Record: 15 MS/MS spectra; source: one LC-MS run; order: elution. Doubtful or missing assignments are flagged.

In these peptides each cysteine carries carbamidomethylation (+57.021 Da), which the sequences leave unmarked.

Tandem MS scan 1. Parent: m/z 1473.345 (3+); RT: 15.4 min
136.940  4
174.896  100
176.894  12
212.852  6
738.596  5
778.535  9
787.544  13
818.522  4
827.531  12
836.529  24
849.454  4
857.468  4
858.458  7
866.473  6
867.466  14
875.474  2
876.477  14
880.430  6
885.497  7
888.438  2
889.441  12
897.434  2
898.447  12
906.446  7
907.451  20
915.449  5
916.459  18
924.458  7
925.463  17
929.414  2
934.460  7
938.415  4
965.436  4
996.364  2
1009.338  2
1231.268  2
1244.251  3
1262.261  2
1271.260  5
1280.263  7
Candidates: none found

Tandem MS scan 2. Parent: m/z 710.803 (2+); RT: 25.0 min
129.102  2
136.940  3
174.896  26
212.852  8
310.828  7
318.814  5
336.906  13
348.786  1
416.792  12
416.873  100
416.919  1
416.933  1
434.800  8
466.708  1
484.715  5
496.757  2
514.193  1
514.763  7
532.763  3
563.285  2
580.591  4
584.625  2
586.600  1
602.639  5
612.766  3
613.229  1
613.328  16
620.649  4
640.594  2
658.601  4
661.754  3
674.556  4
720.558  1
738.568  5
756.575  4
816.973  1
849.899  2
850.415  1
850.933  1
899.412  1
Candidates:
1. KQKET(+79.97)QS(+79.97)GAQR [tentative, 50%]

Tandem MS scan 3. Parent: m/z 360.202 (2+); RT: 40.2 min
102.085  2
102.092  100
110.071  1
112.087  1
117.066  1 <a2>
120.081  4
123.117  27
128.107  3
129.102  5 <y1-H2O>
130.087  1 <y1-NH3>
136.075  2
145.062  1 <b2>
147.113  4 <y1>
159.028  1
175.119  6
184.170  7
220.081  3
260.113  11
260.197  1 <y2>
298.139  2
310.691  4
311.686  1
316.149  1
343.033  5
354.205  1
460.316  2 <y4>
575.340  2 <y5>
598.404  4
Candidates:
1. GSDSLIK [good, 85%]

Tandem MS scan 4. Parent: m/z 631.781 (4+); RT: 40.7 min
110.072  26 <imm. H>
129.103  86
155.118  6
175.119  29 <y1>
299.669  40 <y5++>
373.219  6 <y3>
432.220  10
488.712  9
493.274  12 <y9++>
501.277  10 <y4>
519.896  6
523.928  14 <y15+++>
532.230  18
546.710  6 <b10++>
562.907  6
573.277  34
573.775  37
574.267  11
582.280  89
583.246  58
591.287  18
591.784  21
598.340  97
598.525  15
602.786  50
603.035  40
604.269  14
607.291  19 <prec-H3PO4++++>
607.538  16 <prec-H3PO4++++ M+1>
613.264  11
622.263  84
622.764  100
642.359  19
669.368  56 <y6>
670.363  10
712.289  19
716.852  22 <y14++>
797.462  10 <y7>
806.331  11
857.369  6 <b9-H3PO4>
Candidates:
1. RGSSSSS(+79.97)PEHSASSDSTKAPQTPR [tentative, 55%]
2. RGSSSS(+79.97)SPEHSASSDSTKAPQTPR [speculative, 10%]
3. RGSSS(+79.97)SSPEHSASSDSTKAPQTPR [speculative, 10%]
4. RGS(+79.97)SSSSPEHSASSDSTKAPQTPR [speculative, 5%]
The peaks do not settle the modification site.

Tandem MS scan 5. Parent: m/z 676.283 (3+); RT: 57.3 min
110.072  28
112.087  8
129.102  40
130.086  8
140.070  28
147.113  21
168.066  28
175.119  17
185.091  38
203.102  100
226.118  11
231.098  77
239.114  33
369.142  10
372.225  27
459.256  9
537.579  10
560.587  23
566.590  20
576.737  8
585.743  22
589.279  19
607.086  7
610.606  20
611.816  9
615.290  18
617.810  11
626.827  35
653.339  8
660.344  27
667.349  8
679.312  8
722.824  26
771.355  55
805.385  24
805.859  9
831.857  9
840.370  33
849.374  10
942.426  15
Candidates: no reliable match

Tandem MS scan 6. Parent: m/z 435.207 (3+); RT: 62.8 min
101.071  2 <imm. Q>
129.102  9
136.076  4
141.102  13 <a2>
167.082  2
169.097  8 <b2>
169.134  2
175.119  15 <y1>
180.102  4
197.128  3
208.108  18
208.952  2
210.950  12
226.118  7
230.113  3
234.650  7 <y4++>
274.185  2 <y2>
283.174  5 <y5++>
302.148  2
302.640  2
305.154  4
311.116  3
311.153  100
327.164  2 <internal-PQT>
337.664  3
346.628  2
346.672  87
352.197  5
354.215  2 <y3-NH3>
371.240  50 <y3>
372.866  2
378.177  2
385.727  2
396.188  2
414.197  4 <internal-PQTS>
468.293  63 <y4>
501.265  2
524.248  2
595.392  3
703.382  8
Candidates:
1. APQTSSS(+79.97)PPPVR [speculative, 35%]
2. APQTS(+79.97)SSPPPVR [speculative, 25%]
3. APQTSS(+79.97)SPPPVR [speculative, 25%]
4. APQT(+79.97)SSSPPPVR [speculative, 10%]
The peaks do not settle the modification site.

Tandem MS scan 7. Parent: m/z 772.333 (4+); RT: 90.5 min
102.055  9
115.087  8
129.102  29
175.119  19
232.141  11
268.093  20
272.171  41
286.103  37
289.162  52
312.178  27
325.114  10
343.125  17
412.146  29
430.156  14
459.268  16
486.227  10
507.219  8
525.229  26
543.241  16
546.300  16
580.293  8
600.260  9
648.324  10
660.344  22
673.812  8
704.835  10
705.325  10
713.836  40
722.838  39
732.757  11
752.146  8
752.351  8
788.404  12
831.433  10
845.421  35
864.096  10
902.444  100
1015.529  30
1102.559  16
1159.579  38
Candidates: no reliable match

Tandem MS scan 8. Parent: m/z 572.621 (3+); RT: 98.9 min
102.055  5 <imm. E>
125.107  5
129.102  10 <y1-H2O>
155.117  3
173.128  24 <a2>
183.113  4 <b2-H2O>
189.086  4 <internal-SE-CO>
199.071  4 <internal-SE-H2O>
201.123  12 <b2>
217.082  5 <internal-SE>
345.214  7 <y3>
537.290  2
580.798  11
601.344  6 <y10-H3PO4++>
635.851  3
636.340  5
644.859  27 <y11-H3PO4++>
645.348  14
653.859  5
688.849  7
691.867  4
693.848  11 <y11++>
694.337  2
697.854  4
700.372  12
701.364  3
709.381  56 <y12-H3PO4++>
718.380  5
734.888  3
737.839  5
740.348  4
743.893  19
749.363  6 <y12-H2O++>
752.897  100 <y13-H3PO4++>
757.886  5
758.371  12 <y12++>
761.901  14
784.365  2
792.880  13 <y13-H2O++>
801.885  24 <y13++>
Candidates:
1. LSESQLSFRRS(+79.97)PTK [fair, 75%]
2. LSESQLS(+79.97)FRRSPTK [speculative, 10%]
The peaks do not settle the modification site.

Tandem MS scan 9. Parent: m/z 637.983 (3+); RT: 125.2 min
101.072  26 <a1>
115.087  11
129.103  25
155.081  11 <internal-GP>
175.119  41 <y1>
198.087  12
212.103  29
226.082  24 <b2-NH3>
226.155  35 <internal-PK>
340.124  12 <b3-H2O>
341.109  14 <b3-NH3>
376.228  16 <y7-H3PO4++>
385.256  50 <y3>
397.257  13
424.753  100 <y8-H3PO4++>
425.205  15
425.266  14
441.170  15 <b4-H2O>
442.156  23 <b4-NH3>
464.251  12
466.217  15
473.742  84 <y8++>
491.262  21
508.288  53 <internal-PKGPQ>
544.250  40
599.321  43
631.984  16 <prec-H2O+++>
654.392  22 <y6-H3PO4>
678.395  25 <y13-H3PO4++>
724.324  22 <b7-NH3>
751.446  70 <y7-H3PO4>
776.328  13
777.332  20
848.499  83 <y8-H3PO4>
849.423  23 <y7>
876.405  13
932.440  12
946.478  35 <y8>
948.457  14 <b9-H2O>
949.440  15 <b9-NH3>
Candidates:
1. QNDTPKGPQPPTVS(+79.97)PIR [good, 85%]

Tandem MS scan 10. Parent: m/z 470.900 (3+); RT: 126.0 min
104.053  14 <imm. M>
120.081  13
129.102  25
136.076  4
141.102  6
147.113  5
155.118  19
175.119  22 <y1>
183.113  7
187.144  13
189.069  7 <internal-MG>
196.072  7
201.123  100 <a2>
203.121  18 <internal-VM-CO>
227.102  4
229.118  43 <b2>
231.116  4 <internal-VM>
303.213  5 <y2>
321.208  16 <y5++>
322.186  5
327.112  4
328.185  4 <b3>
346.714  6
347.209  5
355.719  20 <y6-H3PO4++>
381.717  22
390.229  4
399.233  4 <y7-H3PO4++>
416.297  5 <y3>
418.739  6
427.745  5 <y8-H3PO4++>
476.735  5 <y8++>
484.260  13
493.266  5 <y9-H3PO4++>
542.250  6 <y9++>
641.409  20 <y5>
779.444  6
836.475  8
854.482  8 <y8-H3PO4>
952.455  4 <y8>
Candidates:
1. DLVMGSS(+79.97)PQLKR [good, 95%]

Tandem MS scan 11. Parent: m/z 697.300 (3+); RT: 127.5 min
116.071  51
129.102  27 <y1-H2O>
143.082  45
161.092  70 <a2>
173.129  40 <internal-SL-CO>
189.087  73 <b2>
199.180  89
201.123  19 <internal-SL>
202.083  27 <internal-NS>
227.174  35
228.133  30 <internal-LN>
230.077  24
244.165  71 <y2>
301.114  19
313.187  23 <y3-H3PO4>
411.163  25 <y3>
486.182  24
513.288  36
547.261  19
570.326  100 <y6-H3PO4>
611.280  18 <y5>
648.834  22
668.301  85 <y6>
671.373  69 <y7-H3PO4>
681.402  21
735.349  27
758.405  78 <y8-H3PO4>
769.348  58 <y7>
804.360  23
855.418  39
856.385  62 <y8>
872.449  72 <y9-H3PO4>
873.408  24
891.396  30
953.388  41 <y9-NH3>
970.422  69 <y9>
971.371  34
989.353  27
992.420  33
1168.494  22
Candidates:
1. STPSHGS(+79.97)VSSLNSTGSLS(+79.97)PK [tentative, 40%]
2. STPSHGSVS(+79.97)SLNSTGSLS(+79.97)PK [speculative, 25%]
3. STPS(+79.97)HGSVSSLNSTGSLS(+79.97)PK [speculative, 15%]
The peaks do not settle the modification site.

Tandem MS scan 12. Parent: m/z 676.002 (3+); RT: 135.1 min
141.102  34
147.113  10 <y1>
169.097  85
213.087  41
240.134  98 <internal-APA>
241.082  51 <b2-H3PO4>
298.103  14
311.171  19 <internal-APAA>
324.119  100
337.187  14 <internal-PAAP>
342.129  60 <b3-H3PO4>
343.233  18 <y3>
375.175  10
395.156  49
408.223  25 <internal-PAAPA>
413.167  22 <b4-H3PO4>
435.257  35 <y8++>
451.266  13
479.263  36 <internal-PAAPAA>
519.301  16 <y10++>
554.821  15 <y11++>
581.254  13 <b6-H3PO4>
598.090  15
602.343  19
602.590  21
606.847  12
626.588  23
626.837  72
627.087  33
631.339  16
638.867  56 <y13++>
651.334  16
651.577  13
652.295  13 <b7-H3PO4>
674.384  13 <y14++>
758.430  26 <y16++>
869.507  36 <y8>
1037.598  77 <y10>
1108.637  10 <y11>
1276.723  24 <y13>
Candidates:
1. (+42.01)-S(+79.97)ETAPAAPAAPAPAEKTPVK [good, 85%]
2. (+42.01)-SET(+79.97)APAAPAAPAPAEKTPVK [speculative, 15%]
The peaks do not settle the modification site.

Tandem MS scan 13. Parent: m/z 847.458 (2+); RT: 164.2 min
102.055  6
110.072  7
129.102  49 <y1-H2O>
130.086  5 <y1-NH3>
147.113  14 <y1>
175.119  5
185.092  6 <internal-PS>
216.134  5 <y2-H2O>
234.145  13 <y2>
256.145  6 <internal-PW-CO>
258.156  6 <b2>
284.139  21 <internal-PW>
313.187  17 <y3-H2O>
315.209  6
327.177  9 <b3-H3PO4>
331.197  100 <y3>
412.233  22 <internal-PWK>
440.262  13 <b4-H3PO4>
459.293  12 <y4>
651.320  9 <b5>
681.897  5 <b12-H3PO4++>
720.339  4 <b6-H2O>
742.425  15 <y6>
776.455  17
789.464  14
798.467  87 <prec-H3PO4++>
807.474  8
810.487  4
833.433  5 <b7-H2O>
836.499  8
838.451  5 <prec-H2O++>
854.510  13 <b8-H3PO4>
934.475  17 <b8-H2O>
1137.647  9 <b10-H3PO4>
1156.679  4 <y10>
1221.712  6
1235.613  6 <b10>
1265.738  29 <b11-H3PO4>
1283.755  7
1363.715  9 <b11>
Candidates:
1. RTS(+79.97)IISLTPWKPSK [good, 95%]

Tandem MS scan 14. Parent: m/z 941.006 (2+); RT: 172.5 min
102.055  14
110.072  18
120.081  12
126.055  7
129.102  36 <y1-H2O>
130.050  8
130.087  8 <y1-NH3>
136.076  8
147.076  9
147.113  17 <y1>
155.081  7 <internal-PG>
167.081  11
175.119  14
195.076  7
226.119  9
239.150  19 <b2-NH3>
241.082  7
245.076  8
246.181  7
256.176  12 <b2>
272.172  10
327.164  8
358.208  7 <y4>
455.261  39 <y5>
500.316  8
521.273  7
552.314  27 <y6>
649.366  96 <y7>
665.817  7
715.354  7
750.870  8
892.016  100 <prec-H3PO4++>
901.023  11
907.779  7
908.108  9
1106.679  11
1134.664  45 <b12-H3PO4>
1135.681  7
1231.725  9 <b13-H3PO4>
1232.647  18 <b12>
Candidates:
1. VRPASTGGLS(+79.97)LLPPPPGGK [tentative, 50%]
2. VRPAS(+79.97)TGGLSLLPPPPGGK [speculative, 25%]
3. VRPAST(+79.97)GGLSLLPPPPGGK [speculative, 15%]
The peaks do not settle the modification site.

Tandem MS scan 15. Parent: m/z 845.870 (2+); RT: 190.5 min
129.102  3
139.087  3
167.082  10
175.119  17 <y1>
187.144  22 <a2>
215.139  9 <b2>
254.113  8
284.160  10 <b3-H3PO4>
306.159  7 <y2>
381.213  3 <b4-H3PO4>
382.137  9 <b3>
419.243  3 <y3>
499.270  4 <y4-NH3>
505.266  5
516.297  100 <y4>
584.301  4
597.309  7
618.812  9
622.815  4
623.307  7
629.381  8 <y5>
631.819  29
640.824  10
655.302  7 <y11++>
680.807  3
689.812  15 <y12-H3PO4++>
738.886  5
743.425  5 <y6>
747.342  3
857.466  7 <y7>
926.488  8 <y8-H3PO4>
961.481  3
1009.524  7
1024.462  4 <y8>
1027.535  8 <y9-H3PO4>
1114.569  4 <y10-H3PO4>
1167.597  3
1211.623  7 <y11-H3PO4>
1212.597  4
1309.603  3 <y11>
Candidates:
1. TIS(+79.97)PSTS(+79.97)NNIPLMR [firm, 98%]

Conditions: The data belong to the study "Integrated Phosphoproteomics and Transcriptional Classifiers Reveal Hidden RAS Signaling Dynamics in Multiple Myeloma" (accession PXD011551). The sample analysed here came from Homo sapiens. Sample details: health: multiple myeloma; strain: MM.1S; extract: phosphopeptide enrichment (Fe3+-IMAC). The proteins were cleaved with trypsin. These are HCD spectra acquired on Q Exactive Plus.